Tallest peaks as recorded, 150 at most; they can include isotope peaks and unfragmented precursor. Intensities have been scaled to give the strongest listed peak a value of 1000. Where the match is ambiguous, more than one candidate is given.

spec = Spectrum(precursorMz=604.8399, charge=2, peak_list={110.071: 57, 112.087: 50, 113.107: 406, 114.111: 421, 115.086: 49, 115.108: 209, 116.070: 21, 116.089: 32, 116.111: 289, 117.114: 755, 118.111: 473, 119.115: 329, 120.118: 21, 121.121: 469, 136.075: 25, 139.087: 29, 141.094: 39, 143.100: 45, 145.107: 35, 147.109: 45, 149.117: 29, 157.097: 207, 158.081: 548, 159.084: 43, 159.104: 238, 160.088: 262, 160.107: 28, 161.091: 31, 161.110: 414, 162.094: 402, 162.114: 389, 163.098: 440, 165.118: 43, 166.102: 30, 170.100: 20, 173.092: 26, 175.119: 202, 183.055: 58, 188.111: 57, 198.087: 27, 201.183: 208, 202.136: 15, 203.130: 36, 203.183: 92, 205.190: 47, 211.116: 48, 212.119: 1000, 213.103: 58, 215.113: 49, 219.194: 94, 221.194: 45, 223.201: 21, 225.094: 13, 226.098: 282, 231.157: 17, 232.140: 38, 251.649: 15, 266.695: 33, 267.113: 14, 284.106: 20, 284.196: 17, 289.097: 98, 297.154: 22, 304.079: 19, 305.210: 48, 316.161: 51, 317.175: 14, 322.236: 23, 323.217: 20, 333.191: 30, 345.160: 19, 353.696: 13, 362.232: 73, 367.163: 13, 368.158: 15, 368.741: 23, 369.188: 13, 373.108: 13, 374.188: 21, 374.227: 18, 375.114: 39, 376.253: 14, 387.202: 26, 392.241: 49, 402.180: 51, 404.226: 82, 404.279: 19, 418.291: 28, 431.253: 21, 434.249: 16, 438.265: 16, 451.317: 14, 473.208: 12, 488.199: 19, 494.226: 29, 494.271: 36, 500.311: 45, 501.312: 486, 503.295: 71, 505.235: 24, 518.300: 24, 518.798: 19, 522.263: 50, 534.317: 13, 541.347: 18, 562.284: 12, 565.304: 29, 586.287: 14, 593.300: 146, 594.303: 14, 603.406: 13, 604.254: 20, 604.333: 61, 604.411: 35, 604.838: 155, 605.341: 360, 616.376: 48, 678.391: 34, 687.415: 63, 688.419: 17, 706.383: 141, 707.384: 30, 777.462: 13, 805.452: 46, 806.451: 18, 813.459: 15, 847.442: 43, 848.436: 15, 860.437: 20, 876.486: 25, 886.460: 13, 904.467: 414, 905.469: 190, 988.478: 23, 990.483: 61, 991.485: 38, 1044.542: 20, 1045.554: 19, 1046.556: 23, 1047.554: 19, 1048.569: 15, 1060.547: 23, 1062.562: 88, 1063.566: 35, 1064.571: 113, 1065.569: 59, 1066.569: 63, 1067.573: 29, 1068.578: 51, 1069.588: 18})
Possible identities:
- (itraq8)-GC(cam)ALVATGR, high, 90%
Mods: an iTRAQ 8-plex tag on the N-terminus and carbamidomethylation on C2 | Formula: C43[13C]7H89N16[15N]O15S | Monoisotopic mass: 1207.6650 Da | Error: +0.2 ppm | Explained intensity: 36% | Bonds covered: 8 of 8 | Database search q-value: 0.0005 | From protein: serine C-palmitoyltransferase (PHATR_41807, B5Y5K0) | Location: 350-358 | Neutral mass: 1207.665 Da | Order not shown by the fragments: none
Ions assigned: 175.119 -> y_1 | 232.140 -> y_2 | 333.191 -> y_3 | 404.226 -> y_4 | 503.295 -> y_5 | 616.376 -> y_6 | 687.415 -> y_7 | 847.442 -> y_8 | 362.232 -> b_1 | 522.263 -> b_2 | 593.300 -> b_3 | 706.383 -> b_4 | 805.452 -> b_5 | 876.486 -> b_6 | 215.113 -> y_2-NH3 | 316.161 -> y_3-NH3 | 387.202 -> y_4-NH3 | 494.271 -> a_2 | 565.304 -> a_3 | 678.391 -> a_4 | 777.462 -> a_5 | 604.838 -> prec^2+ | 112.087 -> imm R-NH3 | 305.210 -> tag ion | 113.107 -> reporter | 114.111 -> reporter | 115.108 -> reporter | 116.111 -> reporter | 117.114 -> reporter | 118.111 -> reporter | 119.115 -> reporter | 120.118 -> reporter | 121.121 -> reporter | 594.303 -> b_3 isotope | 688.419 -> y_7 isotope | 707.384 -> b_4 isotope | 806.451 -> b_5 isotope

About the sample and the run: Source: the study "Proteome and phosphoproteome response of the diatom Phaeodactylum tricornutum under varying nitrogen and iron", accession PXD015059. The sample was taken from Phaeodactylum tricornutum. Conditions of this sample: material: cells. Peptides were produced with trypsin as the protease. Instrument of acquisition: LTQ Orbitrap Velos.